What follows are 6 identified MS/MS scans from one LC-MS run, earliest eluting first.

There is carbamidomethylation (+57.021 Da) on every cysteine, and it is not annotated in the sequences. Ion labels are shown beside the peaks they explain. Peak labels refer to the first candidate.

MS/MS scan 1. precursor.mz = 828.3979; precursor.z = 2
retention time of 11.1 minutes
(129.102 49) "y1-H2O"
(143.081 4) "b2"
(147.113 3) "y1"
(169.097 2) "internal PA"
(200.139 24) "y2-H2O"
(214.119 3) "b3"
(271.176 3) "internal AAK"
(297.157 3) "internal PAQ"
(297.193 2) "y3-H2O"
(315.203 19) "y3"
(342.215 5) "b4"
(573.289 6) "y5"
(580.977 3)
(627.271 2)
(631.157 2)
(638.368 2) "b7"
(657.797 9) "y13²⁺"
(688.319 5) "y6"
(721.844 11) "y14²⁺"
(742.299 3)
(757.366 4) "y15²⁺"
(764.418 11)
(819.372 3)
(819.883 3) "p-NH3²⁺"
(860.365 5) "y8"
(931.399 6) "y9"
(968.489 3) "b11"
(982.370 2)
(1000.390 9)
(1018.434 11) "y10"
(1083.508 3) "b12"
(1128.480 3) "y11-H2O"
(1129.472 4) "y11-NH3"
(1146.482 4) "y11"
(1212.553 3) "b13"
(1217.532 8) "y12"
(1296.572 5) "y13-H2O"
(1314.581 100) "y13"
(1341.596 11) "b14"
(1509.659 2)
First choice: AAAKPAQSAGDDEEPAK
Confidence: secure
Also possible: none found
Precursor neutral mass: 1654.781 Da

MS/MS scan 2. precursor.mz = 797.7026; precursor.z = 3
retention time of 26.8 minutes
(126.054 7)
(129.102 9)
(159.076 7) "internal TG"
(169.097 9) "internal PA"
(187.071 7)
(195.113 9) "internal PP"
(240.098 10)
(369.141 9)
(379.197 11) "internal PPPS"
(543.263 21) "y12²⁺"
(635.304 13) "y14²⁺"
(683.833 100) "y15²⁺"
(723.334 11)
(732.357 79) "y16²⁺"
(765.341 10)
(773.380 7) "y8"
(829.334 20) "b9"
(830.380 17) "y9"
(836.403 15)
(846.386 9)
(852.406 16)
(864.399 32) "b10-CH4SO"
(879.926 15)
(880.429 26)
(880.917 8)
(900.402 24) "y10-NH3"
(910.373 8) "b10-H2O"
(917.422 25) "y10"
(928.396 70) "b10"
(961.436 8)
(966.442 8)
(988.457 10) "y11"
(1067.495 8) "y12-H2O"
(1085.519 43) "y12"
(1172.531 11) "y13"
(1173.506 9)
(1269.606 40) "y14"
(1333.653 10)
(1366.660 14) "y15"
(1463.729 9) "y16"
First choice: HTGGM(+15.99)SQGGVPPPSPASGGGGPVACR
Confidence: probable
Also possible: none found
Precursor neutral mass: 2390.086 Da

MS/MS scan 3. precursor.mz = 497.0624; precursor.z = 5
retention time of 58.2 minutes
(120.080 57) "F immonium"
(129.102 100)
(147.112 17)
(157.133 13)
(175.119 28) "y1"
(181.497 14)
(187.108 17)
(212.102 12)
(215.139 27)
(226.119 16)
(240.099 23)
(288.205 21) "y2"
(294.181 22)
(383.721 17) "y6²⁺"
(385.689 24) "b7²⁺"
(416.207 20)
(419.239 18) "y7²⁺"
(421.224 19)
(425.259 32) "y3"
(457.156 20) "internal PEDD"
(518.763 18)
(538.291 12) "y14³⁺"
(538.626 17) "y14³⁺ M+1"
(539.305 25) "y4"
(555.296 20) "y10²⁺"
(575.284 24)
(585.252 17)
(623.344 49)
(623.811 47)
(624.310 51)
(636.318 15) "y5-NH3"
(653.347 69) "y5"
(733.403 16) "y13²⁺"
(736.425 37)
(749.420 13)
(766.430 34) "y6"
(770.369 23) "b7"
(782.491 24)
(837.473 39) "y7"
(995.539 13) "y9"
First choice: GKKPEDDVFDKINSAALNNHLR
Confidence: secure
Also possible: none found
Precursor neutral mass: 2480.276 Da

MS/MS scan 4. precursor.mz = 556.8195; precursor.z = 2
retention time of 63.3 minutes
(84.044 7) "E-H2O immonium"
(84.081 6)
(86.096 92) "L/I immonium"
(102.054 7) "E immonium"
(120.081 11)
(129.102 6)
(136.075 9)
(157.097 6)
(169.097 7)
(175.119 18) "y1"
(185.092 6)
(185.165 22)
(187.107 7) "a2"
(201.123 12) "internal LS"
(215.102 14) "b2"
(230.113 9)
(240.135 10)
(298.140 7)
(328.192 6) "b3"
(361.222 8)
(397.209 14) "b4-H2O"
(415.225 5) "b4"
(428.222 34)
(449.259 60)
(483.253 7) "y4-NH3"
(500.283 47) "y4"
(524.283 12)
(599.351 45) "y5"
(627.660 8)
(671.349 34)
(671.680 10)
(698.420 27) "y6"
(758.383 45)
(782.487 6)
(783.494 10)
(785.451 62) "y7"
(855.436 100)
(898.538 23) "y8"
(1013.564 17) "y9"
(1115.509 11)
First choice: VDLSVVPVER
Confidence: secure
Also possible: none found
Precursor neutral mass: 1111.624 Da

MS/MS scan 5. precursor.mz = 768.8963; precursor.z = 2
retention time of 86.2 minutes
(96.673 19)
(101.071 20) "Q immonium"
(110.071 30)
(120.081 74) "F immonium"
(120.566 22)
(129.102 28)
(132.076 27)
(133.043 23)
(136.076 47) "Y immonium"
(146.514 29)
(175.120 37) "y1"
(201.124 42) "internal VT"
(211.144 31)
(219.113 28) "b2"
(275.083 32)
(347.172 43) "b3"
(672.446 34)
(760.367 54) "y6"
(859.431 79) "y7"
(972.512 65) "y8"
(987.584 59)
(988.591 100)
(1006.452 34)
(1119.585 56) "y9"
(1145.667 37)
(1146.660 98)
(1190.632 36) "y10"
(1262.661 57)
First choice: AFQAFLVTYSYAR
Confidence: secure
Also possible: none found
Precursor neutral mass: 1535.778 Da

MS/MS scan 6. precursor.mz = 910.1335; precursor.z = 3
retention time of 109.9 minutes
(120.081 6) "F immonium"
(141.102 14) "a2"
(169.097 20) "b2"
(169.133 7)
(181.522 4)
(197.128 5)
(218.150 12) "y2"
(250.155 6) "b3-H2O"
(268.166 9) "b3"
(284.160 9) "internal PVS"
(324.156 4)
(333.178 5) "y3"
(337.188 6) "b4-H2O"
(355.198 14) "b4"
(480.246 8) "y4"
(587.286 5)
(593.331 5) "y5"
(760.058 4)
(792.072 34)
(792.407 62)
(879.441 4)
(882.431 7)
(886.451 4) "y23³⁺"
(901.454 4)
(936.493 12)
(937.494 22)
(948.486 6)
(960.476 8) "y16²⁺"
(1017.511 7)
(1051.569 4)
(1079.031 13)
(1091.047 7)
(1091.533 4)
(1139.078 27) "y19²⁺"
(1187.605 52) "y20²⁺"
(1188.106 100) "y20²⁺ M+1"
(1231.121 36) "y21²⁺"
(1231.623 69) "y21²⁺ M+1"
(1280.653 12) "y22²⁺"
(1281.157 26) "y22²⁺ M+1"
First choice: APVSPPFLYGLEREEYSSLLFDAK
Confidence: probable
Also possible: none found
Precursor neutral mass: 2727.379 Da

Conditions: organism=Toxoplasma gondii ME49. The sample: strain: ME49; extract: in-gel tryptic digest. Digestion: trypsin. Data were collected on Orbitrap Eclipse.